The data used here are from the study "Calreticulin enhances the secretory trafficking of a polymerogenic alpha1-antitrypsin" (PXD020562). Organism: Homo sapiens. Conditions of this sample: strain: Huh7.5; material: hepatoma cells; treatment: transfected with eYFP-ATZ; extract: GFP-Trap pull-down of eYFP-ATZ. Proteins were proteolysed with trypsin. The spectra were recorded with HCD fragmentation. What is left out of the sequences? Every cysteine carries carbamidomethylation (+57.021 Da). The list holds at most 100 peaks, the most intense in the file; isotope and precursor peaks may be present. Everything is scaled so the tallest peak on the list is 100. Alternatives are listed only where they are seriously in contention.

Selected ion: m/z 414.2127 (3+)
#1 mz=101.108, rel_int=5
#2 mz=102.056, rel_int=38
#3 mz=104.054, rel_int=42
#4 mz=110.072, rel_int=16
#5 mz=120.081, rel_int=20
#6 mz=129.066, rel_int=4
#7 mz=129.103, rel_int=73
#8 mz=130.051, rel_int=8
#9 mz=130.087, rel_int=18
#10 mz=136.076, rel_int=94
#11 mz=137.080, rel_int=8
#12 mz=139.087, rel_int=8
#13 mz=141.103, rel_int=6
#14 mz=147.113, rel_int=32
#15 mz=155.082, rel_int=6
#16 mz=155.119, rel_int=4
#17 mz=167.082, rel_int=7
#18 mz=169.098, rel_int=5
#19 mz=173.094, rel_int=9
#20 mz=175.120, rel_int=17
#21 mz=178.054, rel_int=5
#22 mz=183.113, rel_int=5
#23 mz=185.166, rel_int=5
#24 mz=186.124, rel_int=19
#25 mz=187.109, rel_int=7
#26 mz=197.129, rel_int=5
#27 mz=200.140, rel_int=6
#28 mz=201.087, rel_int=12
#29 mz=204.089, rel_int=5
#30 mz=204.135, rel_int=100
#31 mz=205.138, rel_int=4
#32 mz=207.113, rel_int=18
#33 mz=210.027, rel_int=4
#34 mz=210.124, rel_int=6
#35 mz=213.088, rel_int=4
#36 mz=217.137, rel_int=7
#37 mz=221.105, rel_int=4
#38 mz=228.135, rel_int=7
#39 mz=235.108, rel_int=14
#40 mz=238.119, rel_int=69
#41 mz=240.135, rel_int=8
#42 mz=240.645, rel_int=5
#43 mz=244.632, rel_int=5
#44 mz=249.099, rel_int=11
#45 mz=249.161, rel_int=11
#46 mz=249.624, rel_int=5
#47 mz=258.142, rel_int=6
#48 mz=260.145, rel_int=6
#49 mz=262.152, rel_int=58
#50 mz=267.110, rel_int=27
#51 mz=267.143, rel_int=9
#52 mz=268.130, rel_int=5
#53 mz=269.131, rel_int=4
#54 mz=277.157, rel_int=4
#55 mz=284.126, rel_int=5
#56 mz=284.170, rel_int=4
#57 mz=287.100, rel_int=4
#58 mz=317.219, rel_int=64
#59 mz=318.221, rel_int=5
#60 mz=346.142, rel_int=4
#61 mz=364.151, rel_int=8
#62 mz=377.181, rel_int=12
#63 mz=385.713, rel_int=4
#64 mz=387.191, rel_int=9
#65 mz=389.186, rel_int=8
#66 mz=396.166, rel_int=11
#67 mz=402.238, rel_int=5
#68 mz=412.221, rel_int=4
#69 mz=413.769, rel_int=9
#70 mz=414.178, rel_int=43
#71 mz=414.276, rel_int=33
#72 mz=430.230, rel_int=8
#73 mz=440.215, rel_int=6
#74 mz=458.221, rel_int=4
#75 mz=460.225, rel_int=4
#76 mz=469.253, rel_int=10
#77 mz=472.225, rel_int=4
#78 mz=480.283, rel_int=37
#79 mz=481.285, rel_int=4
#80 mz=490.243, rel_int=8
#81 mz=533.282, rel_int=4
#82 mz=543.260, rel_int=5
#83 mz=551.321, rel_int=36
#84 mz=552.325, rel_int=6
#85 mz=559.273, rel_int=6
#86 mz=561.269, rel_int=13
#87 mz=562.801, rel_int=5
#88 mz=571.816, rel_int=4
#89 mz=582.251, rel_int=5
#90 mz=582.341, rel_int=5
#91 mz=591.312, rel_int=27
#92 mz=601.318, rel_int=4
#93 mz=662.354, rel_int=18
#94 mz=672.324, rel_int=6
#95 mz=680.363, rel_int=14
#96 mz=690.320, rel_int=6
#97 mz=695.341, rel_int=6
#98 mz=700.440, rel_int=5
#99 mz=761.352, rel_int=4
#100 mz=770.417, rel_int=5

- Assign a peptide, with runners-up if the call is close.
  MKETAEAYLGK 99%

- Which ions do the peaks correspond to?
  immonium K at 101.108; immonium E at 102.056; immonium M at 104.054; y1-H2O at 129.103; y1-NH3 at 130.087; immonium Y at 136.076; immonium Y isotope at 137.080; y1 at 147.113; y2-H2O at 186.124; y2-NH3 at 187.109; y2 at 204.135; y2 isotope at 205.138; y4++ at 240.645; b2 at 260.145; y3 at 317.219; y3 isotope at 318.221; int EAY-H2O at 346.142; int EAY at 364.151; b3 at 389.186; int KETA at 430.230; b4-H2O at 472.225; y4 at 480.283; y4 isotope at 481.285; b5-H2O at 543.260; y5 at 551.321; y5 isotope at 552.325; b5 at 561.269; y6-H2O at 662.354; y6 at 680.363; b6 at 690.320; b7 at 761.352

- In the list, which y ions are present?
  y1, y2, y3, y4, y5 and y6.

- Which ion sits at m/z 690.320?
  The peak at m/z 690.320 belongs to b6, i.e. the first 6 residues (MKETAE), charge 1+.

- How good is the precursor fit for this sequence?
  Theoretical m/z = 414.2129, thus error = -0.5 ppm.